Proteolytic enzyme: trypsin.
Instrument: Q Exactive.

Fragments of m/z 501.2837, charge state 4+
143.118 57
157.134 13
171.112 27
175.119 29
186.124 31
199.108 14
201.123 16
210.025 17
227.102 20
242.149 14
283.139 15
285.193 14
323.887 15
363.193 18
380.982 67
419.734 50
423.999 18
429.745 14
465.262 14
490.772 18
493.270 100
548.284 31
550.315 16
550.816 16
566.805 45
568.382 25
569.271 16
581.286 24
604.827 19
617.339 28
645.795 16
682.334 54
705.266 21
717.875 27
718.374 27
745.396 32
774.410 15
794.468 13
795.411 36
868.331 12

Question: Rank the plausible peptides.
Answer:
- AVGKVIPELN(+0.98)GKLTGMAFR (confidence 98%)

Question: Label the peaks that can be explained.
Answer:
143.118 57 a2
157.134 13 none
171.112 27 b2
175.119 29 y1
186.124 31 none
199.108 14 none
201.123 16 none
210.025 17 none
227.102 20 none
242.149 14 none
283.139 15 none
285.193 14 VGK internal
323.887 15 none
363.193 18 none
380.982 67 none
419.734 50 none
423.999 18 none
429.745 14 none
465.262 14 none
490.772 18 y9 2+
493.270 100 none
548.284 31 y10 2+
550.315 16 none
550.816 16 none
566.805 45 none
568.382 25 b6
569.271 16 none
581.286 24 y5
604.827 19 y11 2+
617.339 28 none
645.795 16 none
682.334 54 y6
705.266 21 none
717.875 27 y13 2+
718.374 27 y13 2+ isotope
745.396 32 none
774.410 15 y14 2+
794.468 13 b8
795.411 36 y7
868.331 12 none

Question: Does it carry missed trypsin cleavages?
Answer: Uncut after K4 and K12; total 2.

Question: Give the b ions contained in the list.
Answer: b2, b6 and b8.

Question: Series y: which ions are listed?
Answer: y1, y5, y6, y7, y9, y10, y11, y13 and y14.

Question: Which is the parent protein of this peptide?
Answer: Glyceraldehyde-3-phosphate dehydrogenase (GAPDH, P04406, Homo sapiens), residues 216 to 234; the same sequence is also encoded elsewhere (other genes: 4).